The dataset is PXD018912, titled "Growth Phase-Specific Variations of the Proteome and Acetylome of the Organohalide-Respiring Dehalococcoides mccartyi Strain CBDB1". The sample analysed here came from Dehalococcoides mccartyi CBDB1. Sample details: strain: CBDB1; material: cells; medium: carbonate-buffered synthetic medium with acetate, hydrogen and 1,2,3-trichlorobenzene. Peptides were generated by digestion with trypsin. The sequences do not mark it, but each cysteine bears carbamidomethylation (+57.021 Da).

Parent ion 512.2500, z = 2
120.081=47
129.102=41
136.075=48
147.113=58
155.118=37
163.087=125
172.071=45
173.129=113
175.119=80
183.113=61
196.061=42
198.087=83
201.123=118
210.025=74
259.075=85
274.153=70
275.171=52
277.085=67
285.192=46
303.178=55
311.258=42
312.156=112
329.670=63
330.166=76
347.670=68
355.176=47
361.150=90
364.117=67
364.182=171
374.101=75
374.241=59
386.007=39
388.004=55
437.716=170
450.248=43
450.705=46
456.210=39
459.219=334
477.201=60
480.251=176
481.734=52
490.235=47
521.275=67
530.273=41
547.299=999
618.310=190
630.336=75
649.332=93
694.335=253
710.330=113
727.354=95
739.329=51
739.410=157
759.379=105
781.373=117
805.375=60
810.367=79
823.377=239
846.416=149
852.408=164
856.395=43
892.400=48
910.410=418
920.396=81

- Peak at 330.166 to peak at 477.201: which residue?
  A gap of 147.035 fits methionine (M) with oxidation, residue mass 147.035.

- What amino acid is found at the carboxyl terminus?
  Residue: arginine (R).

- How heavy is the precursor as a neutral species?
  Neutral mass: 1022.485 Da; formula: (m/z − 1.00728) × 2.

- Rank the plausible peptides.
    LSEM(ox)PFQR: 99%

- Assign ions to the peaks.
    120.081 imm F
  173.129 a2
  175.119 y1
  183.113 b2-H2O
  201.123 b2
  259.075 EM(ox)-H2O internal
  274.153 y4 2+
  277.085 EM(ox) internal
  303.178 y2
  312.156 b3-H2O
  330.166 b3
  347.670 y5 2+
  364.117 SEM(ox) internal
  450.248 y3
  477.201 b4
  480.251 prec-CH4SO 2+
  530.273 y4-NH3
  547.299 y4
  630.336 y5-CH4SO
  694.335 y5
  759.379 y6-CH4SO
  823.377 y6
  846.416 y7-CH4SO
  892.400 y7-H2O
  910.410 y7

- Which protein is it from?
  Glutamate--tRNA ligase (gltX, Q3ZYP4), residues 479 to 486.

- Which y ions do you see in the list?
  y1, y2, y3, y4, y5, y6 and y7.